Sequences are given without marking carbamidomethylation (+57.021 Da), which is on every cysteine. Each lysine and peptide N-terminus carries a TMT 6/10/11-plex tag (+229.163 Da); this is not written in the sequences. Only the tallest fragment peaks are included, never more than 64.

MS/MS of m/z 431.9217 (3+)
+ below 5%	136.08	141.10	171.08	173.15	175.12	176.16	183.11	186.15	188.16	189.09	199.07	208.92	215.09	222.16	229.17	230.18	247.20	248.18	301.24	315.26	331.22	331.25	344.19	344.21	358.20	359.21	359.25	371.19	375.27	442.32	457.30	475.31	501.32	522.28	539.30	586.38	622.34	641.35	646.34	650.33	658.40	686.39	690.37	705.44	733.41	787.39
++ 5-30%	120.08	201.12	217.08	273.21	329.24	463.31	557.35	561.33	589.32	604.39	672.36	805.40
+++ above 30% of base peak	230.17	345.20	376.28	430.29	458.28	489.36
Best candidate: DLMTDLK (prob. 0.99)
Modified residues: only the fixed ones
Theoretical neutral mass: 1292.7416 Da
Precursor error: +1.3 ppm
Intensity explained: 75%
Backbone bonds with an ion: 6 of 6
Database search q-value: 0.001
Protein: Annexin A6 (ANXA6, P08133)
Organism: Homo sapiens
Residues the ladder does not order: none
Annotated peaks: y(1) = 376.28; b(1) = 345.20; b(2) = 458.28; tag ion = 230.17; y(2) = 489.36; a(2) = 430.29; b(3) = 589.32; b(5) = 805.40; y(3) = 604.39; a(3) = 561.33; b(4)-H2O = 672.36; int. TD = 217.08; y(4) = 705.44; b(5)-H2O = 787.39; y(3)-H2O = 586.38; int. TD-CO = 189.09; b(4) = 690.37; y(1)-NH3 = 359.25; int. TD-H2O = 199.07; y(4)-H2O++ = 344.21

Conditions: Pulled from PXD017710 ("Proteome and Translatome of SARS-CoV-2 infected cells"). The sample derives from Homo sapiens. Sample conditions: run type: fraction series; material: cells; fraction: 4. enzyme=trypsin. Acquisition: HCD on Q Exactive HF.